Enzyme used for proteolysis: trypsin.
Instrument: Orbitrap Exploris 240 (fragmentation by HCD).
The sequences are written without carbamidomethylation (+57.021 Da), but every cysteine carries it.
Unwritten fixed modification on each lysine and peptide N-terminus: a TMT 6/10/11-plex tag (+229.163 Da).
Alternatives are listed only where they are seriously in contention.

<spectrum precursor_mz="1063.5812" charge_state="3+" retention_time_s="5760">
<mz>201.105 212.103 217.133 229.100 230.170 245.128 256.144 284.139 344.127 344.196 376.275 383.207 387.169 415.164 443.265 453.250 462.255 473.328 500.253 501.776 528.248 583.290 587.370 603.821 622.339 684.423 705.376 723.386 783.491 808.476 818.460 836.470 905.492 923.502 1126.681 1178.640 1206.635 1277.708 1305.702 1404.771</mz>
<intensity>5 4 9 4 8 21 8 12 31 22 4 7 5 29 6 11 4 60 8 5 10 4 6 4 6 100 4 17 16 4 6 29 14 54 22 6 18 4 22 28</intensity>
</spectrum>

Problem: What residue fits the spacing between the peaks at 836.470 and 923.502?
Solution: Gap 87.032: serine (S), residue mass 87.032.

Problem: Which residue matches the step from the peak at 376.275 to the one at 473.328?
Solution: Gap of 97.053 observed, consistent with residue mass 97.053 for proline (P).

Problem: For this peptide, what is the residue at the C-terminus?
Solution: Lysine, written K.

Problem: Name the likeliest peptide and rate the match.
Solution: SFGTTISPWVVPMDALMPFVVPNPK
Assignment confidence: 0.99

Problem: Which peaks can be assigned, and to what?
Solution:
mz,ion
201.105,PM-28 internal
212.103,PN internal
217.133,PF-28 internal
229.100,PM internal
230.170,cleaved tag
245.128,PF internal
256.144,PW-28 internal
284.139,PW internal
344.127,PMD internal
344.196,PFV internal
376.275,y_1
383.207,PWV internal
415.164,PMDA internal
443.265,PFVV internal
473.328,y_2
528.248,PMDAL internal
587.370,y_3
622.339,b_4
684.423,y_4
705.376,b_5-18
723.386,b_5
783.491,y_5
808.476,a_6
818.460,b_6-18
836.470,b_6
905.492,b_7-18
923.502,b_7
1126.681,y_8
1178.640,a_9
1206.635,b_9
1277.708,a_10
1305.702,b_10
1404.771,b_11

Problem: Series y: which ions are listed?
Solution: y1, y2, y3, y4, y5 and y8.